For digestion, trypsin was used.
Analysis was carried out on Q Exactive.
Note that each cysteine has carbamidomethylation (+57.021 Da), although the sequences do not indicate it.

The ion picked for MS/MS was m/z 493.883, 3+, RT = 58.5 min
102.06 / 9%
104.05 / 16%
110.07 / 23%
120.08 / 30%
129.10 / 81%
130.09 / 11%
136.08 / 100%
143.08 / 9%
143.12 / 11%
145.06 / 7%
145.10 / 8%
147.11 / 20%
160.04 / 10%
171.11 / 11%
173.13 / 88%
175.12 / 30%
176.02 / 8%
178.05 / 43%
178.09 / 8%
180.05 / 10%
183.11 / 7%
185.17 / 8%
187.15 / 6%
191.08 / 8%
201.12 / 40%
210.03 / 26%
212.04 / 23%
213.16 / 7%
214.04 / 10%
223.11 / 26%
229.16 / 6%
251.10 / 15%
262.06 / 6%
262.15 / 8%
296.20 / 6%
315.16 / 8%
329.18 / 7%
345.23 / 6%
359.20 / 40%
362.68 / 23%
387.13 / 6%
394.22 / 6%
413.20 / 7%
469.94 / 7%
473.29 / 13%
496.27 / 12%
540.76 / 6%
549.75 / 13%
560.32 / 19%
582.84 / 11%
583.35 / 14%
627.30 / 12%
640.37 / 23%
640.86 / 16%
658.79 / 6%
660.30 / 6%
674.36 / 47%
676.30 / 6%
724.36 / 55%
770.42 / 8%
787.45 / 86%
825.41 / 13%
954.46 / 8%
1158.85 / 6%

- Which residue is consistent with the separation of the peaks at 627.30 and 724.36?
  The difference is 97.06, which corresponds to proline (P), residue mass 97.05.

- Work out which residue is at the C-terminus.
  Arginine (R).

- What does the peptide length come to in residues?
  The peptide has 13 residues.

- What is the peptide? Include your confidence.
  YSMGSETPMHPSR (99%)

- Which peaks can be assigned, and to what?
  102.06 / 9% [E immonium]
104.05 / 16% [M immonium]
110.07 / 23% [H immonium]
120.08 / 30% [none]
129.10 / 81% [none]
130.09 / 11% [none]
136.08 / 100% [Y immonium]
143.08 / 9% [none]
143.12 / 11% [none]
145.06 / 7% [none]
145.10 / 8% [none]
147.11 / 20% [none]
160.04 / 10% [none]
171.11 / 11% [none]
173.13 / 88% [none]
175.12 / 30% [y1]
176.02 / 8% [none]
178.05 / 43% [none]
178.09 / 8% [none]
180.05 / 10% [none]
183.11 / 7% [none]
185.17 / 8% [none]
187.15 / 6% [none]
191.08 / 8% [none]
201.12 / 40% [none]
210.03 / 26% [none]
212.04 / 23% [none]
213.16 / 7% [none]
214.04 / 10% [none]
223.11 / 26% [a2]
229.16 / 6% [none]
251.10 / 15% [b2]
262.06 / 6% [none]
262.15 / 8% [y2]
296.20 / 6% [none]
315.16 / 8% [none]
329.18 / 7% [none]
345.23 / 6% [none]
359.20 / 40% [y3]
362.68 / 23% [y6^2]
387.13 / 6% [none]
394.22 / 6% [none]
413.20 / 7% [y7^2]
469.94 / 7% [none]
473.29 / 13% [none]
496.27 / 12% [y4]
540.76 / 6% [y10-H2O^2]
549.75 / 13% [y10^2]
560.32 / 19% [none]
582.84 / 11% [none]
583.35 / 14% [none]
627.30 / 12% [y5]
640.37 / 23% [none]
640.86 / 16% [none]
658.79 / 6% [y12^2]
660.30 / 6% [none]
674.36 / 47% [none]
676.30 / 6% [none]
724.36 / 55% [y6]
770.42 / 8% [none]
787.45 / 86% [none]
825.41 / 13% [y7]
954.46 / 8% [y8]
1158.85 / 6% [none]
Probably co-isolated: SILNSQVAR (2+, m/z 494.28): b2 201.12 | y3 345.23 | y4 473.29 | y5 560.32 | y6 674.36 | y7 787.45